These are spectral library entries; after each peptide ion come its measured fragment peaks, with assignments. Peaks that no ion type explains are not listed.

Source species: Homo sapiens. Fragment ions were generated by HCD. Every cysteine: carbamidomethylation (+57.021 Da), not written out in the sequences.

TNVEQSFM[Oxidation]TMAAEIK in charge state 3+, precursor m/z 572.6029
120.081 100 immonium F
129.102 20 y1-18
130.086 7 y1-17
147.112 29 y1
201.123 26 int. VE-28
216.097 69 b2
229.117 8 int. VE
260.196 38 y2
272.125 9 int. AAE
315.165 8 b3
357.175 5 int. VEQ
371.229 7 y3-18
446.712 7 y8-18^2
460.274 18 y4
531.315 47 y5
641.291 9 b6-18
659.304 9 b6
662.353 22 y6
763.398 56 y7
846.437 9 y8-64
892.435 6 y8-18
910.437 8 y8
Match confidence: confident

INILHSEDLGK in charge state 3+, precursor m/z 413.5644
110.072 39 immonium H
129.103 35 y1-18
130.087 20 y1-17
147.113 29 y1
186.124 13 y2-18
200.140 100 a2
204.135 49 y2
211.108 20 b2-17
225.099 4 int. HS
228.135 88 b2
251.151 21 int. LH
317.219 78 y3
332.110 6 int. SED
338.183 3 int. LHS
341.221 17 b3
364.233 5 int. ILH
384.190 23 y7-18^2
393.195 81 y7^2
432.244 11 y4
440.730 18 y8-18^2
445.194 3 int. SEDL
449.737 46 y8^2
469.168 34 int. HSED
478.278 11 int. NILH
506.279 23 y9^2
554.789 49 y10-17^2
561.287 9 y5
563.300 64 y10^2
630.316 4 y6-18
648.322 88 y6
767.374 19 y7-18
785.380 96 y7
880.455 5 y8-18
898.465 58 y8
Match confidence: confident

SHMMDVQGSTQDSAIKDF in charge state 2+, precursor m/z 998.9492
110.072 4 immonium H
197.105 8 a2
207.089 4 b2-18
225.100 100 b2
242.188 9 int. IK
244.132 5 int. KD
338.130 7 b3-18
356.141 71 b3
357.213 3 int. IKD
378.119 4 int. MMD
409.211 49 y3
459.189 3 a4
487.183 14 b4
522.296 11 y4
584.199 6 b5-18
593.334 5 y5
602.210 36 b5
673.284 8 a6
680.368 13 y6
683.267 6 b6-18
693.777 4 b13-18^2
701.280 33 b6
729.297 3 b14-18^2
795.393 6 y7
829.339 24 b7
886.360 7 b8
907.896 4 b17-17^2
916.410 14 b17^2
923.456 3 y8
973.395 8 b9
989.946 6 parent-18^2
990.441 10 parent-17^2
1024.506 6 y9
1056.434 4 b10-18
1111.536 5 y10
1168.558 24 y11
1202.504 4 b11
1278.596 4 y12-18
1279.594 13 y12-17
1296.614 10 y12
1317.532 9 b12
1395.689 12 y13
1404.570 3 b13
1457.600 6 b14-18
1475.602 13 b14
1510.714 12 y14
1588.687 18 b15
1641.759 14 y15
1772.798 16 y16
Match confidence: confident

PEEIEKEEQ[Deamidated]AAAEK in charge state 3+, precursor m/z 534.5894
147.113 66 y1
199.107 93 a2
227.102 72 b2
258.144 42 y2-18
276.157 16 y2
347.194 31 y3
356.145 66 b3
419.204 16 b7-18^2
469.230 19 b4
489.265 49 y5
528.587 35 parent-18^3
600.308 16 y6-18
618.311 43 y6
679.324 46 y12-18^2
688.332 100 y12^2
728.339 49 b13^2
747.356 62 y7
752.854 90 y13^2
753.351 98 y13^2 isotope
876.395 85 y8
1004.501 19 y9
Match confidence: confident